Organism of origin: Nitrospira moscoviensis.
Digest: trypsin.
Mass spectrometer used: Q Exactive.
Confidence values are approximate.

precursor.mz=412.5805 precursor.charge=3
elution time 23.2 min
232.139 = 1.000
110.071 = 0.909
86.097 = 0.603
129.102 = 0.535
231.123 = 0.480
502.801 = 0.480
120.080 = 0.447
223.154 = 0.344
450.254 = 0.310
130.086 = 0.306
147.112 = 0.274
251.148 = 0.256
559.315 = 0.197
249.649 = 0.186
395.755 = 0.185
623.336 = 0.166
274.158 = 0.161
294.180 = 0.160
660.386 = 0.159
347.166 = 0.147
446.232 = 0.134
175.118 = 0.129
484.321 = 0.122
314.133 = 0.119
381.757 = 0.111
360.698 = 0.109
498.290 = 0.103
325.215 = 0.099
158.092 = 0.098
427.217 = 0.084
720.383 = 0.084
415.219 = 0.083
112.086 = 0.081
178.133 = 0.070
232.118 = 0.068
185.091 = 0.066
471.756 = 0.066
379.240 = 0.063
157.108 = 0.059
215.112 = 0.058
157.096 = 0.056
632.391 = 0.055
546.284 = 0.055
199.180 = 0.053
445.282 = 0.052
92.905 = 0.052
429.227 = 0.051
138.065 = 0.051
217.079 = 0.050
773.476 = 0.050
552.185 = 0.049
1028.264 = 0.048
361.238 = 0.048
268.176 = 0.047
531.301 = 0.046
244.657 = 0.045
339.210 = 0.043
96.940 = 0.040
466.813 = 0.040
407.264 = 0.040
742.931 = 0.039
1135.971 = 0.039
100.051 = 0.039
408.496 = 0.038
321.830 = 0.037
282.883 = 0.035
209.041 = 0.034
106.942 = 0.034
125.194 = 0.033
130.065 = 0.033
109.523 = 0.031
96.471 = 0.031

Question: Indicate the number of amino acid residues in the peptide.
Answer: 11 amino acid residues.

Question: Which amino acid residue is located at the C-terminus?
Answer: R, that is, arginine.

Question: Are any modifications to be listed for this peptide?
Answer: Nope.

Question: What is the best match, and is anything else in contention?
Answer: RRPGPLLVDGR
Reliability: almost certain, 99%

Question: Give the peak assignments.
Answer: 232.139 y2 | 86.097 imm(L/I) | 502.801 b9²⁺ | 450.254 b4-NH3 | 559.315 y5 | 395.755 b7²⁺ | 274.158 b5-NH3²⁺ | 660.386 b6-NH3 | 347.166 y3 | 446.232 y4 | 175.118 y1 | 158.092 y1-NH3 | 112.086 imm(R-NH3) | 157.108 b2²⁺ | 215.112 y2-NH3 | 445.282 b8²⁺ | 773.476 b7-NH3 | 339.210 b6²⁺